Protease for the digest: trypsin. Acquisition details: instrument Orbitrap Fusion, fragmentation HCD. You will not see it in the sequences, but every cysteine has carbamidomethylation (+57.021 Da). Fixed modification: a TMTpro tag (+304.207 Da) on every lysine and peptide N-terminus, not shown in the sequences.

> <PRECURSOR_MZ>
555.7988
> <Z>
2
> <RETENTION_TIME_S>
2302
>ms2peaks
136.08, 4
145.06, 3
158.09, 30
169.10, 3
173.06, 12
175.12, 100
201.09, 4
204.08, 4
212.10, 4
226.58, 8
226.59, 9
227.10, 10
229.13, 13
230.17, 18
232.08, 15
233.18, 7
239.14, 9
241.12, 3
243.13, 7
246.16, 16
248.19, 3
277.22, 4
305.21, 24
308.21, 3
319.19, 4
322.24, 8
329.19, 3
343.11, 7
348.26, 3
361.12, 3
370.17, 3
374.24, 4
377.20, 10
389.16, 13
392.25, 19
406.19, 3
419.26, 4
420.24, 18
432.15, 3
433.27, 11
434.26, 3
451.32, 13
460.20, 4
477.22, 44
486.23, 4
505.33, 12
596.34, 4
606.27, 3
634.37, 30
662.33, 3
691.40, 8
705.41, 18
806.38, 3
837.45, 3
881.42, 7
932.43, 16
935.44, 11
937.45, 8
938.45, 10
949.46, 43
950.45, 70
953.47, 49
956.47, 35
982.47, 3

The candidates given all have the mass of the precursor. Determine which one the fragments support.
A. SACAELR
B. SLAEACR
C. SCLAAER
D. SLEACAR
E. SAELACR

D, peptide SLEACAR. For the b and y ions, the match counts are 2 for A, 6 for B, 2 for C, 9 for D and 4 for E.

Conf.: very strong
Peak identities: 158.09 (y1-NH3+), 175.12 (y1+), 229.13 (y2-NH3+), 246.16 (y2+), 305.21 (intact tag), 343.11 (EAC-H2O internal), 361.12 (EAC internal), 389.16 (y3-NH3+), 392.25 (b1+), 406.19 (y3+), 432.15 (EACA internal), 460.20 (y4-NH3+), 477.22 (y4+), 505.33 (b2+), 606.27 (y5+), 634.37 (b3+), 705.41 (b4+)